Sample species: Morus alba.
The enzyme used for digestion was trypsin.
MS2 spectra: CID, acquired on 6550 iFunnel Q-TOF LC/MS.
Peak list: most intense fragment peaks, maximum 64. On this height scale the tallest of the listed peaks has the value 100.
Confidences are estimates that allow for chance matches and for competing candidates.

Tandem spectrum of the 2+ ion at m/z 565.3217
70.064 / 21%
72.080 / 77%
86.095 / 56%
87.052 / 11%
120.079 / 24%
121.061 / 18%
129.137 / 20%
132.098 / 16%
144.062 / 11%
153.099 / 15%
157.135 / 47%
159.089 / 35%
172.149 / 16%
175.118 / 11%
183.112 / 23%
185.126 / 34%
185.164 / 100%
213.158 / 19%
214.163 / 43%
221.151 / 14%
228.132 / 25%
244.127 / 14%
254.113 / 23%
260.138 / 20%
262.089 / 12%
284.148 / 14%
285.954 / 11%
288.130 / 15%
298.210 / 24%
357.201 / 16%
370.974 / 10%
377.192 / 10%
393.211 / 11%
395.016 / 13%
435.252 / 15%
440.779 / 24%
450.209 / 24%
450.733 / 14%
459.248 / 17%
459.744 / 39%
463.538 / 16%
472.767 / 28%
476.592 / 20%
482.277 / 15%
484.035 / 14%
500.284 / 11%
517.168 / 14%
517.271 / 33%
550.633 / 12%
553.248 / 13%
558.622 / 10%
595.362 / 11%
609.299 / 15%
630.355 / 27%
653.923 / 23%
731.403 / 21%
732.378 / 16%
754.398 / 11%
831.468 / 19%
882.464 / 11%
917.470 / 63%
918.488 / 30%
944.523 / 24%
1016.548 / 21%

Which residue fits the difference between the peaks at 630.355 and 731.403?
The match is threonine (T): gap 101.048, residue mass 101.048.

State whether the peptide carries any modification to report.
The answer is no.

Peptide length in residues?
The peptide is 9 residues long.

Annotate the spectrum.
- y1, 175.12
- y4, 517.27
- y5, 630.36
- y6, 731.40
- y7^2+, 459.25
- y8, 1016.55
- b2, 213.16
- b4, 500.28
- y6-H2O^2+, 357.20
- y7-NH3^2+, 450.73
- b4-H2O, 482.28
- b5-H2O, 595.36
- a2, 185.16
- immonium V, 72.08
- immonium L/I, 86.10

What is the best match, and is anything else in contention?
IVWTLDQVR
P(correct): 0.99
Lower-ranked matches: n/a

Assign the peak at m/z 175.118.
The signal at m/z 175.118 is annotated y1: the last residue (R), charge 1+.